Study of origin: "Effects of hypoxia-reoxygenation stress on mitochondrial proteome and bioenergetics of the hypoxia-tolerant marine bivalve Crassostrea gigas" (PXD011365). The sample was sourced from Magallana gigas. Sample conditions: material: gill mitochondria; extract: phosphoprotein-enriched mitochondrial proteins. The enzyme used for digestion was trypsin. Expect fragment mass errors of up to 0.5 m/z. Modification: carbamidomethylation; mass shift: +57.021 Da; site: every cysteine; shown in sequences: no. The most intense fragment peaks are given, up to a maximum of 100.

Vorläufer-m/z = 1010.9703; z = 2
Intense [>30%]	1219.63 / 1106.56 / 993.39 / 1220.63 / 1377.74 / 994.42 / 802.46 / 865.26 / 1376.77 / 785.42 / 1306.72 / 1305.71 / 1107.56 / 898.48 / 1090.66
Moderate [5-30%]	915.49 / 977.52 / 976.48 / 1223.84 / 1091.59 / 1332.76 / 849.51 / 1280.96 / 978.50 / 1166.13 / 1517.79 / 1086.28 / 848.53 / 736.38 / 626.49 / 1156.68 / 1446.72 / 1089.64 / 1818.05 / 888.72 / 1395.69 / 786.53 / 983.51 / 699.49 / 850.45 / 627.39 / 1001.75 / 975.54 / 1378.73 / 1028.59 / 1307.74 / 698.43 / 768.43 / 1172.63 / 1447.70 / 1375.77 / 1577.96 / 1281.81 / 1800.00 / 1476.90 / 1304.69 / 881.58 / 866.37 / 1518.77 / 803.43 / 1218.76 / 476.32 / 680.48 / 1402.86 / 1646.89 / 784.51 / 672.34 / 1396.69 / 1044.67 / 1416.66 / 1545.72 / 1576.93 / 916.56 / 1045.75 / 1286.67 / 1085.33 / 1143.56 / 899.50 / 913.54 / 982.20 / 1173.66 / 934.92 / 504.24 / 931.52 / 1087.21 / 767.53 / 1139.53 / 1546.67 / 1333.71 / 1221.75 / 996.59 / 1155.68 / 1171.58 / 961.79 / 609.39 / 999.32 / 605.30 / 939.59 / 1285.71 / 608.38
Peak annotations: {"476.32": "y(4)", "605.30": "y(5) +E", "736.38": "y(6) +M", "865.26": "y(7) +E", "993.39": "y(8) +Q", "1106.56": "y(9) +L", "1219.63": "y(10) +I", "1332.76": "y(11) +I", "1446.72": "y(12) +N", "1517.79": "y(13) +A", "1646.89": "y(14) +E", "888.72": "y(15)++ +E", "504.24": "b(4)", "802.46": "b(7) +ANI", "915.49": "b(8) +I", "1028.59": "b(9) +L", "1156.68": "b(10) +Q", "1285.71": "b(11) +E", "1416.66": "b(12) +M", "1545.72": "b(13) +E", "976.48": "y(8)-NH3", "672.34": "b(6)-NH3", "785.42": "b(7)-NH3", "898.48": "b(8)-NH3", "786.53": "b(7)-NH3 isotope", "803.43": "b(7) isotope", "866.37": "y(7) isotope", "899.50": "b(8)-NH3 isotope", "916.56": "b(8) isotope", "994.42": "y(8) isotope", "1107.56": "y(9) isotope", "1220.63": "y(10) isotope", "1333.71": "y(11) isotope", "1447.70": "y(12) isotope", "1518.77": "y(13) isotope", "1546.67": "b(13) isotope"}
Suggested sequence: NMEEANIILQEMEEEAK
Confidence in the match: 90%
PTMs: none | Calculated mass: 2019.9129 Da | Precursor mass error: +6.5 ppm | Matched intensity: 50% | Bonds covered: 12 of 16 | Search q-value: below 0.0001